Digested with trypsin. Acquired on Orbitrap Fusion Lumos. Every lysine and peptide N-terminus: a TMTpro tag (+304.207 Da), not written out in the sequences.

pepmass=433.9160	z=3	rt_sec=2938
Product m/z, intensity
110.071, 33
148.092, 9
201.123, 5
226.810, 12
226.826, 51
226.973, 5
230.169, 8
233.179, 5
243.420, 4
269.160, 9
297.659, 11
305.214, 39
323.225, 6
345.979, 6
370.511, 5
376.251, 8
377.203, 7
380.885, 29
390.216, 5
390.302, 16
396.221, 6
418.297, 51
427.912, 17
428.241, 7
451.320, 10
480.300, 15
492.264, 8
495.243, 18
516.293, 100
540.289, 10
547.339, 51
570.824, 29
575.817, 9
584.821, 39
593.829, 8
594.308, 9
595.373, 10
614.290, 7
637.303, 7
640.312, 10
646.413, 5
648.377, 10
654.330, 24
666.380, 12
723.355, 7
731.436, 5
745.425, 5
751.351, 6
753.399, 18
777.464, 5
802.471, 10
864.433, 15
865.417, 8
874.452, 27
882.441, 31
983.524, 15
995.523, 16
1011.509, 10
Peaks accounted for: 269.160 y2 | 540.289 y4 | 654.330 y5 | 753.399 y6 | 377.203 y6++ | 882.441 y7 | 418.297 b1 | 547.339 b2 | 646.413 b3 | 516.293 b6++ | 584.821 b7++ | 637.303 y5-NH3 | 864.433 y7-H2O | 865.417 y7-NH3 | 575.817 b7-H2O++ | 390.302 a1 | 427.912 prec-H2O+++ | 428.241 prec-NH3+++ | 110.071 H immonium | 305.214 tag ion
Match: LEVNRDHL
Assignment confidence: 99%
Modified residues: only the fixed ones
Calculated monoisotopic mass: 1298.7267 Da
Mass error: -0.4 ppm
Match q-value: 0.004
Peptide ends: one end was not made by the enzyme
Order taken from the database: R5-D6